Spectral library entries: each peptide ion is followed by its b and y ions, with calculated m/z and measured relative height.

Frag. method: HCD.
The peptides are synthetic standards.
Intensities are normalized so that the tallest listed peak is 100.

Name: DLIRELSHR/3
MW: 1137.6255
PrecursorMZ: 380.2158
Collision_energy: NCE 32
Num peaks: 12
156.5926 3 y2^2
175.1190 24 y1
200.1086 3 y3^2
229.1183 4 b2
312.1779 9 y2
342.2024 1 b3
399.2099 37 y3
455.7645 100 y7^2
498.3035 3 b4
512.3065 14 y8^2
627.3461 5 b5
641.3365 6 y5

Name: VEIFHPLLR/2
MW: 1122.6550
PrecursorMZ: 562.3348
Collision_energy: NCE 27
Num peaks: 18
175.1190 12 y1
229.1183 66 b2
288.2030 2 y2
318.2030 21 y5^2
342.2024 30 b3
391.7372 17 y6^2
401.2871 3 y3
448.2793 64 y7^2
489.2708 5 b4
498.3398 100 y4
512.8005 35 y8^2
626.3297 25 b5
635.3987 64 y5
782.4672 68 y6
836.4665 1 b7
895.5512 45 y7
949.5505 5 b8
1024.5939 8 y8

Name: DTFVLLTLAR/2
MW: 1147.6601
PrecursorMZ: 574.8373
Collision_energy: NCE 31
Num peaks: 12
175.1190 7 y1
217.0819 13 b2
246.1561 6 y2
359.2401 8 y3
364.1503 28 b3
460.2878 34 y4
463.2187 20 b4
573.3719 55 y5
576.3028 5 b5
686.4559 100 y6
785.5244 41 y7
932.5928 17 y8

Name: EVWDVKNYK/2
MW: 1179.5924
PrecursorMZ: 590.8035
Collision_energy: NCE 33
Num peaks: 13
147.1128 23 y1
229.1183 18 b2
310.1761 18 y2
326.1949 6 y5^2
383.7083 3 y6^2
424.2191 55 y3
476.7480 55 y7^2
526.2822 8 y8^2
530.2245 7 b4
552.3140 50 y4
651.3824 63 y5
766.4094 88 y6
952.4887 100 y7

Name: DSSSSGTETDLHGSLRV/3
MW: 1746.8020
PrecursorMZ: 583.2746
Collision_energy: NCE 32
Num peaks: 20
118.0863 52 y1
203.0663 100 b2
274.1874 10 y2
290.0983 21 b3
334.6956 21 y6^2
391.2376 14 y7^2
448.7511 10 y8^2
474.3035 7 y4
499.2749 24 y9^2
531.3250 79 y5
563.7962 17 y10^2
614.3200 29 y11^2
642.8307 55 y12^2
668.3839 57 y6
686.3468 83 y13^2
729.8628 29 y14^2
773.3788 31 y15^2
781.4679 24 y7
896.4948 14 y8
997.5425 14 y9

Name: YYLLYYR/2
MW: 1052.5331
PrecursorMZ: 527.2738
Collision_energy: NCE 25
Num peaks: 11
175.1190 2 y1
327.1339 51 b2
338.1823 5 y2
364.2105 2 y5^2
440.2180 14 b3
445.7422 1 y6^2
501.2456 28 y3
553.3021 2 b4
614.3297 45 y4
727.4138 100 y5
890.4771 14 y6

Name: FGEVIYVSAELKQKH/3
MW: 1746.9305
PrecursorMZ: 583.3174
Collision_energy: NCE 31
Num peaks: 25
156.0768 100 y1
205.0972 78 b2
284.1717 7 y2
327.2083 2 y5^2
334.1397 89 b3
391.7296 1 y6^2
412.2303 9 y3
427.2481 4 y7^2
433.2082 27 b4
470.7642 24 y8^2
520.2984 35 y9^2
540.3253 12 y4
546.2922 6 b5
601.8300 78 y10^2
653.4093 10 y5
658.3721 79 y11^2
707.9062 39 y12^2
709.3555 3 b6
772.4276 24 y13^2
782.4519 10 y6
800.9383 51 y14^2
853.4890 10 y7
940.5211 38 y8
1039.5895 18 y9
1202.6528 15 y10

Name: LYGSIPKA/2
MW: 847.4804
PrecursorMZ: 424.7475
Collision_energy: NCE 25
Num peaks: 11
218.1499 2 y2
277.1547 21 b2
315.2027 49 y3
334.1761 3 b3
368.2054 6 y7^2
421.2082 1 b4
428.2867 3 y4
515.3188 4 y5
572.3402 100 y6
735.4036 42 y7
759.4399 3 b7